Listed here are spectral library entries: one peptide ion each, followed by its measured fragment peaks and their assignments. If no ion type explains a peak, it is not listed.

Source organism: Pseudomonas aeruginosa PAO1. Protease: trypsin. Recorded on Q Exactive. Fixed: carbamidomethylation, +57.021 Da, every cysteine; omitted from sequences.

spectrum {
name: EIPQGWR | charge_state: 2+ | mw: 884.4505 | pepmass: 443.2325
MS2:
70.066: 46 "immonium P",
84.045: 3 "immonium E-H2O",
86.097: 18 "immonium L/I",
102.055: 4 "a1",
175.119: 7 "y1",
198.123: 5 "internal PQ-CO",
215.139: 70 "a2",
225.124: 5 "b2-H2O",
226.118: 13 "internal PQ",
243.134: 7 "b2",
283.140: 2 "internal PQG",
313.656: 18 "y5-NH3²⁺",
322.169: 100 "y5²⁺",
418.220: 24 "y3",
529.257: 3 "y4-NH3",
546.279: 17 "y4",
626.304: 2 "y5-NH3",
643.332: 51 "y5"
}
Confidence: 0.98

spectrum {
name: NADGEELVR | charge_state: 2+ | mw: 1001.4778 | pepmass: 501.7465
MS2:
87.056: 23 "a1",
88.040: 61 "immonium D",
158.092: 100 "a2",
159.077: 9 "internal AD-CO",
169.061: 14 "b2-NH3",
175.119: 21 "y1",
186.087: 50 "b2",
187.071: 8 "internal AD",
257.161: 2 "y2-NH3",
274.187: 13 "y2",
283.103: 2 "b3-H2O",
284.087: 8 "b3-NH3",
301.114: 9 "b3",
370.244: 2 "y3-NH3",
387.272: 16 "y3",
431.141: 2 "internal DGEE",
516.314: 34 "y4",
645.356: 7 "y5",
702.379: 64 "y6",
799.387: 6 "y7-H2O",
800.380: 2 "y7-NH3",
817.405: 79 "y7",
888.440: 10 "y8"
}
Confidence: 0.99

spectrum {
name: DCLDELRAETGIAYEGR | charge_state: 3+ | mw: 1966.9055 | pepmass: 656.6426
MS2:
136.076: 17 "immonium Y",
175.119: 27 "y1",
232.140: 22 "y2",
248.070: 9 "a2",
276.064: 47 "b2",
298.140: 8 "y5²⁺",
524.242: 16 "y4",
595.285: 39 "y5",
668.354: 36 "y12²⁺",
732.877: 28 "y13²⁺",
765.395: 16 "y7",
790.391: 94 "y14²⁺",
846.932: 100 "y15²⁺",
1260.546: 9 "b11"
}
Confidence: 0.99

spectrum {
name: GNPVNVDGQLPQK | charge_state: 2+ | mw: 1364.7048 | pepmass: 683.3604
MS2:
129.102: 8 "y1-H2O",
147.113: 8 "y1",
155.045: 7 "b2-NH3",
169.133: 62 "internal PV-CO",
172.072: 14 "b2",
197.128: 26 "internal PV",
226.118: 19 "internal PQ",
241.130: 11 "a3",
252.098: 8 "b3-NH3",
269.124: 30 "b3",
311.171: 32 "internal NPV",
340.196: 18 "a4",
351.166: 8 "b4-NH3",
354.212: 7 "y3-H2O",
368.192: 9 "b4",
372.224: 83 "y3",
410.239: 11 "internal PVNV",
465.210: 13 "b5-NH3",
485.308: 15 "y4",
525.267: 7 "internal PVNVD",
564.278: 7 "b6-NH3",
581.302: 6 "b6",
589.309: 7 "y11-NH3²⁺",
597.827: 43 "y11²⁺",
670.390: 25 "y6",
785.416: 56 "y7",
884.484: 30 "y8",
981.502: 6 "y9-NH3",
998.526: 100 "y9",
1097.604: 11 "y10"
}
Confidence: 0.99